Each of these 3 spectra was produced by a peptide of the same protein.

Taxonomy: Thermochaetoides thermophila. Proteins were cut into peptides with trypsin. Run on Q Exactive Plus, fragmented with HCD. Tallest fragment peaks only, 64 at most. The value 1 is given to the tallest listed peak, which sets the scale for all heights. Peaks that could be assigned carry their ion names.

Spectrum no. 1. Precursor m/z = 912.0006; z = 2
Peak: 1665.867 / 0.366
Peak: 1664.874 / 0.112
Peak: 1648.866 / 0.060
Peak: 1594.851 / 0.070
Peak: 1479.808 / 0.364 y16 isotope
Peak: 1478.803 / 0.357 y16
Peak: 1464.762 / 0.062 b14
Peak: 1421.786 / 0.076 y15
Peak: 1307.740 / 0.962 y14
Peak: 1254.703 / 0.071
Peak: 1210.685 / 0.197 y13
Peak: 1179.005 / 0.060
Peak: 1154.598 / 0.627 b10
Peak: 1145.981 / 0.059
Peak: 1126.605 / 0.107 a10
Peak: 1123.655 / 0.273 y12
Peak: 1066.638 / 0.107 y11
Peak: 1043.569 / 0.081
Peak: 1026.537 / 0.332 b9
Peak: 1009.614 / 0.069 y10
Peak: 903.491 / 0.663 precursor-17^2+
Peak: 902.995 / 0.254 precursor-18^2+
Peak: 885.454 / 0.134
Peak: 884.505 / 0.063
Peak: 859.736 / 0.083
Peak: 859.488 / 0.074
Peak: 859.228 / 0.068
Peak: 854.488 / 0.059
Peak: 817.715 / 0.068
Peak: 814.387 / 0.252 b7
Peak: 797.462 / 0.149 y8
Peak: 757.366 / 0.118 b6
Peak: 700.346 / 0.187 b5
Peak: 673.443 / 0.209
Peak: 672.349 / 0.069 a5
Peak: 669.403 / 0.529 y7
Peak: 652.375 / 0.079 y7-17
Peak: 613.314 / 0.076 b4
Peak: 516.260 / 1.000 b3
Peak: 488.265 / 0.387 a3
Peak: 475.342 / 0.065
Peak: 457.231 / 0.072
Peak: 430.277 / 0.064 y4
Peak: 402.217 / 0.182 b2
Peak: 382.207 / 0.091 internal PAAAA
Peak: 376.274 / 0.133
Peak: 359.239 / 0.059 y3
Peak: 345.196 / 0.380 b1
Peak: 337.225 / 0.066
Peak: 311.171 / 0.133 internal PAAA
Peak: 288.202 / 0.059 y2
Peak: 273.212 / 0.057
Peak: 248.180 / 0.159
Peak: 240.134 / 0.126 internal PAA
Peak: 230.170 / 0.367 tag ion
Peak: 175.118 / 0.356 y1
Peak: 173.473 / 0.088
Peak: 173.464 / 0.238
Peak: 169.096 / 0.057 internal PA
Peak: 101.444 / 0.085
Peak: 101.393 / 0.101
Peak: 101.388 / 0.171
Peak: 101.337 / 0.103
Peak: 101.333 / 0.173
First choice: (+229.16)-DGNPSGGVLQPAAAALR
Estimated probability: 0.99

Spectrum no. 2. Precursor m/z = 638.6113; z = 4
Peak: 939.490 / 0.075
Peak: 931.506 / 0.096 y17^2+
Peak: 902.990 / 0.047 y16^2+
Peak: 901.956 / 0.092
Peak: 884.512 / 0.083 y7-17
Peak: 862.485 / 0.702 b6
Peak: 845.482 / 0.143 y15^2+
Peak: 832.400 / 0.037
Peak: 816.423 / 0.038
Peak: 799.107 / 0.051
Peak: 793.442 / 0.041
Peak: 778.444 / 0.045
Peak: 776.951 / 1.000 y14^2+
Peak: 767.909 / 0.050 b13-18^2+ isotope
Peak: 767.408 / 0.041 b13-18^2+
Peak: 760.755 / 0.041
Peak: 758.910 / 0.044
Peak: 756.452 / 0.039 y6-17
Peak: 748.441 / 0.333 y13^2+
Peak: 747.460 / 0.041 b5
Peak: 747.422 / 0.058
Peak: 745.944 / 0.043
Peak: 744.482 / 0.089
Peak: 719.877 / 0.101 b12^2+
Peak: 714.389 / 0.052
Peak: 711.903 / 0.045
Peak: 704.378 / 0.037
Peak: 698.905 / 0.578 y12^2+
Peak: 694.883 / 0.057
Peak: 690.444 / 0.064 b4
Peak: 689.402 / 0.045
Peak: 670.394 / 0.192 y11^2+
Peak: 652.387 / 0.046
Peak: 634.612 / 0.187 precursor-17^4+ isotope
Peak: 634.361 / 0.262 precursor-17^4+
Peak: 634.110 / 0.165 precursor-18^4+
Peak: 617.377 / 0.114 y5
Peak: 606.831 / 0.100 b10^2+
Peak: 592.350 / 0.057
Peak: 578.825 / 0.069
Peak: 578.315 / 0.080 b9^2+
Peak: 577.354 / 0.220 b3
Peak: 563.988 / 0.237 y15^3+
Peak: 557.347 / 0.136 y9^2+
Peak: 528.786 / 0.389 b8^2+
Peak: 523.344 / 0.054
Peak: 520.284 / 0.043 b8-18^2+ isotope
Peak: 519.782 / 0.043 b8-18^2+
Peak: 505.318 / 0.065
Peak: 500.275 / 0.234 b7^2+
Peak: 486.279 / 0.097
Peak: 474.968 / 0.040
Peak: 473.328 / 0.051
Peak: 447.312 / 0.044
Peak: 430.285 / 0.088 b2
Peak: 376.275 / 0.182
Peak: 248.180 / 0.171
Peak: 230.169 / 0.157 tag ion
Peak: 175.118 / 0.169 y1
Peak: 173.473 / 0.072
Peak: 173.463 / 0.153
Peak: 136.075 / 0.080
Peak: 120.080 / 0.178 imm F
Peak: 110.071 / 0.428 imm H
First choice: (+229.16)-TVFLGDHGVGPELVQRPFVVR
Estimated probability: 0.99

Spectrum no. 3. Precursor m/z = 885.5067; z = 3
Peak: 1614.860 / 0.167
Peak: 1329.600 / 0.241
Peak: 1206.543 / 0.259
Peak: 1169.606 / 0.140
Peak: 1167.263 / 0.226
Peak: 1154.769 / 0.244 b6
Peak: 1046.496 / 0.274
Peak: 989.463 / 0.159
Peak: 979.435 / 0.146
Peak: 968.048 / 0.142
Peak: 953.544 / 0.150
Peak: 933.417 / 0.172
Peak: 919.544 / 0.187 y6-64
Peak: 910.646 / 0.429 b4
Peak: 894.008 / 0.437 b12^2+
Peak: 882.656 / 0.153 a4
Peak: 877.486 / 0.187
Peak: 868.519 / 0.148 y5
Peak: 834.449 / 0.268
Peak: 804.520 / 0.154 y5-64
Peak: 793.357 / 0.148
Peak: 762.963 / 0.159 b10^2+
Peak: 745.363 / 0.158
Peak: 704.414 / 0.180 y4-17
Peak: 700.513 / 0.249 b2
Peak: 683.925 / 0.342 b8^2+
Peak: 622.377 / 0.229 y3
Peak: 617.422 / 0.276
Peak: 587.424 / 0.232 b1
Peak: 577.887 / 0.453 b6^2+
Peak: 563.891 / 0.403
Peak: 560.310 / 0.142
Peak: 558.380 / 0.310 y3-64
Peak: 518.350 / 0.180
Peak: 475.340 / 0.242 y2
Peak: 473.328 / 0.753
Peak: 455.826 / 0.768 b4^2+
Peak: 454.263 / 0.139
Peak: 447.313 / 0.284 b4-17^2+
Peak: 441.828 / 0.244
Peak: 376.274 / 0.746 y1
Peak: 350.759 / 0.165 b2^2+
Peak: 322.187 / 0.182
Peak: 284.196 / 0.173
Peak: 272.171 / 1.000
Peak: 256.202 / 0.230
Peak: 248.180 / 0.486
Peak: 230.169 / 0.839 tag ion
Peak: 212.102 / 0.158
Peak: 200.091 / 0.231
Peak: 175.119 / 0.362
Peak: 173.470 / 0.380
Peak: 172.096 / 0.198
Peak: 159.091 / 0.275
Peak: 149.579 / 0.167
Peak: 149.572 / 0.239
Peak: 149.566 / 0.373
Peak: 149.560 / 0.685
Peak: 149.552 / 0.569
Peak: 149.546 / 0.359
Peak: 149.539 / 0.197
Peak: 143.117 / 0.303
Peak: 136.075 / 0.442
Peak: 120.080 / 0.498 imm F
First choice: (+229.16)-K(+229.16)LPLPFPDASFDFVM(+15.99)VK(+229.16)
Estimated probability: 0.99

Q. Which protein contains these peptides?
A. Methyltransferase domain-containing protein (CTHT_0068510, G0SH32, Chaetomium thermophilum).

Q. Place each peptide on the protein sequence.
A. TVFLGDHGVGPELVQRPFVVR (255-275), KLPLPFPDASFDFVMVK (401-417), DGNPSGGVLQPAAAALR (614-630).

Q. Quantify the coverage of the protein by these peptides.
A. Sequence coverage is 8% (55 of 692 residues).